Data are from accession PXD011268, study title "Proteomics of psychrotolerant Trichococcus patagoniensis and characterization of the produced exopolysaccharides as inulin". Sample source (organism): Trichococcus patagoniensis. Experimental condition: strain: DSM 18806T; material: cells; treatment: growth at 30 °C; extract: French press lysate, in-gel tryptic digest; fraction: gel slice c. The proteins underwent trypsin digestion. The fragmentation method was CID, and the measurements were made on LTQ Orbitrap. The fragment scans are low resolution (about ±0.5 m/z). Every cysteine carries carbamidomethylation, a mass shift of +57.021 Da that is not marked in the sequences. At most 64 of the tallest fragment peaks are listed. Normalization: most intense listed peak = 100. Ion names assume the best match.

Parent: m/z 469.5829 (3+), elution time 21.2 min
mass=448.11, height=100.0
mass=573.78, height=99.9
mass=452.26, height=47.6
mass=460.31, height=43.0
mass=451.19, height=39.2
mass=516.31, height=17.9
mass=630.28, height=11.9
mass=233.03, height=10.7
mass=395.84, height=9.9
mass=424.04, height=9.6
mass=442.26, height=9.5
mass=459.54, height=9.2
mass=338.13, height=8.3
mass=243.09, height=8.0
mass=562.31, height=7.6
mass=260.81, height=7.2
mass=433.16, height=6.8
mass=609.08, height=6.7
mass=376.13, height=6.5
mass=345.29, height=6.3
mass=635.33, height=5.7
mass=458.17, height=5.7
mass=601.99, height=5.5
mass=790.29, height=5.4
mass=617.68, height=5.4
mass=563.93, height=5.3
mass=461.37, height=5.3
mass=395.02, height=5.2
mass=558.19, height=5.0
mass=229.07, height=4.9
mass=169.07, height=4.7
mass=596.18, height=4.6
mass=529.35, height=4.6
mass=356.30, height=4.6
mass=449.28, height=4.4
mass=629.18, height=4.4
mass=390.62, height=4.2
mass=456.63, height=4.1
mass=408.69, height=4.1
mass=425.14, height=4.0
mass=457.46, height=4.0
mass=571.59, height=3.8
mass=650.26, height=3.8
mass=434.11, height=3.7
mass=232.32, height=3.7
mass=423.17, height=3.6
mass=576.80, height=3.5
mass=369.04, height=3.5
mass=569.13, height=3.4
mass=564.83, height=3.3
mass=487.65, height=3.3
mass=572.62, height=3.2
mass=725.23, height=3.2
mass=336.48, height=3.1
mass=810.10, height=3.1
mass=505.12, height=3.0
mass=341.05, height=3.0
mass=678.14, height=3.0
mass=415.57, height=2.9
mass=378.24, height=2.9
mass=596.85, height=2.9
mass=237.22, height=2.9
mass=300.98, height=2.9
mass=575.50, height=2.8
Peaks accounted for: y7 2+ 395.84, y8 2+ 452.26, y10 2+ 516.31, y11 2+ 573.78, y12 2+ 630.28, b3 376.13, b4 433.16, b2-H2O 243.09, a2 233.03
Candidates, best first:
* M(+15.99)IDGALTTDIKGR - 99%
Modified residues: oxidation on M1 | Precursor mass error: +2.4 ppm | Explained intensity: 34% | Bonds covered: 6 of 12 | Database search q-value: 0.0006 | Residues the ladder does not order: T7-R13